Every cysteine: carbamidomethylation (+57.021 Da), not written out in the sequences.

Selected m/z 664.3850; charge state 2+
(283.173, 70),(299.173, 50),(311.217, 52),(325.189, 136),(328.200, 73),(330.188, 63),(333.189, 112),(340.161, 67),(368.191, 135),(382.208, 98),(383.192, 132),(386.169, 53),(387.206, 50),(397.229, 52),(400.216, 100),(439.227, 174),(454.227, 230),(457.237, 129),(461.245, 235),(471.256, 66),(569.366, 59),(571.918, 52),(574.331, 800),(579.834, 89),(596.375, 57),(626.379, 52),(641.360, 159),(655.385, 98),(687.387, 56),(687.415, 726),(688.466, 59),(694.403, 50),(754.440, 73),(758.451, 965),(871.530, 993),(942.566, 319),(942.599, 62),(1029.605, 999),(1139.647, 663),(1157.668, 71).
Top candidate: AVQSALALLQGTR (99%)
Calculated monoisotopic mass: 1326.7619 Da
Error: -4.9 ppm
Matched intensity: 80%
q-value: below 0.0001
Species: Caulobacter vibrioides
Stretches of unproven order: A1-V2, G11-R13
Annotation:
299.173: b3
333.189: y3
368.191: b4-18
400.216: QSAL internal
439.227: b5-18
457.237: b5
461.245: y4
574.331: y5
641.360: b7
655.385: prec-18(2+)
687.415: y6
754.440: b8
758.451: y7
871.530: y8
942.566: y9
1029.605: y10
1139.647: y11-18
1157.668: y11

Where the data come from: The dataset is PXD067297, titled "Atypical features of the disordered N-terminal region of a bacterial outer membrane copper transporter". Source organism: Caulobacter vibrioides NA1000. The sample: strain: NA1000; medium: PYE. Digested with trypsin. Acquired on timsTOF Pro.